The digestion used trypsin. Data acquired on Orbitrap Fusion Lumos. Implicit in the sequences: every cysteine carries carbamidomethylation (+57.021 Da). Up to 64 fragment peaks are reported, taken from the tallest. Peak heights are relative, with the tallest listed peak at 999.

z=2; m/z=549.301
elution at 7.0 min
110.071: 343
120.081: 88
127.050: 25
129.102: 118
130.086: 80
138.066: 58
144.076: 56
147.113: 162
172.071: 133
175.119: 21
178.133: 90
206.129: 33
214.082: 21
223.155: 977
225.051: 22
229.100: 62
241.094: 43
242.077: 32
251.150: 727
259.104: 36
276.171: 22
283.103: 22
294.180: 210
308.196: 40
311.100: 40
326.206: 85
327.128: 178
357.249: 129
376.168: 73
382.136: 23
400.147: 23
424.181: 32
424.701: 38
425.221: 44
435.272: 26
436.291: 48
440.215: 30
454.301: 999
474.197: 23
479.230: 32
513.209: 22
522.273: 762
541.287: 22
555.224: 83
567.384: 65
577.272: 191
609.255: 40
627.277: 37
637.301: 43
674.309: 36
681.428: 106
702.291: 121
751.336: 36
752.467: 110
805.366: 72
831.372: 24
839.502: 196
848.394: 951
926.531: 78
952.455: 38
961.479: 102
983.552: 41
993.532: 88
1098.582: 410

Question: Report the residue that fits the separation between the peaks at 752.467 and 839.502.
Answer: Gap: 87.035 | Match: serine (S) | Residue mass: 87.032

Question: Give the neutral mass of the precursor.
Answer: 1096.587 Da. Working: subtract the proton mass 1.00728 from the m/z, then multiply by 2.

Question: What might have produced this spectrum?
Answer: NGSSANIPPLK
Reliability: 0.99

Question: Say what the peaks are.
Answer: y1+ at 147.113 | y3+ at 357.249 | y4+ at 454.301 | y5+ at 567.384 | y6+ at 681.428 | y7+ at 752.467 | y8+ at 839.502 | y9+ at 926.531 | y10+ at 983.552 | b2+ at 172.071 | b3+ at 259.104 | y1-H2O+ at 129.102 | y1-NH3+ at 130.086 | y4-H2O+ at 436.291 | b3-H2O+ at 241.094 | b3-NH3+ at 242.077 | b5-NH3+ at 400.147 | b6-H2O+ at 513.209 | b7-NH3+ at 627.277 | a2+ at 144.076 | internal-IPP at 308.196

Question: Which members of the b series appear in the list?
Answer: b2 and b3.

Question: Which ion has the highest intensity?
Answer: m/z 454.301, ion y4+, the last 4 residues (PPLK), charge 1+.

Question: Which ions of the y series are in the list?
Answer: y1, y3, y4, y5, y6, y7, y8, y9 and y10.

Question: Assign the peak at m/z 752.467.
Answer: m/z 752.467, ion y7+, the last 7 residues (ANIPPLK), charge 1+.